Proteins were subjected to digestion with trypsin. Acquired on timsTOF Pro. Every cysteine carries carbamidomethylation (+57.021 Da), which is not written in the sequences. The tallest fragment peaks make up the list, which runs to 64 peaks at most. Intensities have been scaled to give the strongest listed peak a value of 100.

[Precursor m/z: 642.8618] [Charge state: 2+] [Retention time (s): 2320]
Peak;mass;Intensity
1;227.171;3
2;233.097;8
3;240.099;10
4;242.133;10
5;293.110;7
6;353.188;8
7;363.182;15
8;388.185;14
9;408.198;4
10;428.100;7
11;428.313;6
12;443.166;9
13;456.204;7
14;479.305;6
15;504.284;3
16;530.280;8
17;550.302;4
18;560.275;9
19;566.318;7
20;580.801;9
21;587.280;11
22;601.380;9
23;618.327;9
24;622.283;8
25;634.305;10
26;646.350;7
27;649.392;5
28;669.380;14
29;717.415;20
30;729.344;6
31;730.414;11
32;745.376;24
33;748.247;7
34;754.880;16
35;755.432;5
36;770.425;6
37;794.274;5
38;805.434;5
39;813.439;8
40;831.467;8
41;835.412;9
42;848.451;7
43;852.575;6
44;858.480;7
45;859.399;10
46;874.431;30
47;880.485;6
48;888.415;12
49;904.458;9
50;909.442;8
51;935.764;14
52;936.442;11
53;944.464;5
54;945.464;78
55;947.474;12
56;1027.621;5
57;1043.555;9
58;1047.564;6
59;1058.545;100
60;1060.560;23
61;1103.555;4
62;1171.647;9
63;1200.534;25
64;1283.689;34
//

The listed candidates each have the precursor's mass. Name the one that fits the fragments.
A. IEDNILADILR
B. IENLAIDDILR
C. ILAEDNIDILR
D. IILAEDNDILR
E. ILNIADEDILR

D

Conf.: almost certain
Peak assignments:
1058.545,y9
945.464,y8
874.431,y7
745.376,y6
1171.647,y10
227.171,b2